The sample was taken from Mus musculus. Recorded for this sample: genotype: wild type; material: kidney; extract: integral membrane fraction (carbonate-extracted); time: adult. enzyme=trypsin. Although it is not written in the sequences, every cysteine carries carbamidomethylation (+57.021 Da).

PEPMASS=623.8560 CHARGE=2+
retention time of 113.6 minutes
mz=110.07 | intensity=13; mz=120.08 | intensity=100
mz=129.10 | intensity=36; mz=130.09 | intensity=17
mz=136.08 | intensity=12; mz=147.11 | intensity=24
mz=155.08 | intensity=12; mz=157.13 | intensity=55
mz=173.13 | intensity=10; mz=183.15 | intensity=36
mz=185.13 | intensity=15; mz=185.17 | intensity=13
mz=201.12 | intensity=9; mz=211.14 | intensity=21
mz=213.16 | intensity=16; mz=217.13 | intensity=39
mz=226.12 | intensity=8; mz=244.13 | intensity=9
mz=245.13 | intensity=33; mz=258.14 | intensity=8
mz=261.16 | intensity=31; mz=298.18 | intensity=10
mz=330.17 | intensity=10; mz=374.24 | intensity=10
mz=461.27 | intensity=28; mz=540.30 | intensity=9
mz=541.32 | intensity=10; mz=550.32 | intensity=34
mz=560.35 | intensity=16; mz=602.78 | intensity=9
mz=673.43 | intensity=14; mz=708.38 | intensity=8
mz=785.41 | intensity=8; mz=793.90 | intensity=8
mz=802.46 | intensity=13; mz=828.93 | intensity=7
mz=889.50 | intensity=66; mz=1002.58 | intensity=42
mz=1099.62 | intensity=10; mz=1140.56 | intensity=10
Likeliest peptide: FPLSELVSINK (prob. 99%)
Elemental formula: C58H95N13O17 | Mass error: +0.4 ppm | Intensity explained: 77% | Cleavages seen: 9 of 10 | Protein match: Kidney androgen-regulated protein (Kap, P61110)
Explained peaks: F immonium at 120.08, y1-H2O+ at 129.10, y1-NH3+ at 130.09, y1+ at 147.11, internal LS-CO at 173.13, internal PL-CO at 183.15, internal LV-CO at 185.17, internal LS at 201.12, internal PL at 211.14, internal LV at 213.16, a2+ at 217.13, y2-NH3+ at 244.13, b2+ at 245.13, y2+ at 261.16, internal PLS at 298.18, internal LSE at 330.17, y3+ at 374.24, y4+ at 461.27, internal PLSEL at 540.30, y10-H2O++ at 541.32, y10++ at 550.32, y6+ at 673.43, y7+ at 802.46, y8+ at 889.50, y9+ at 1002.58, y10+ at 1099.62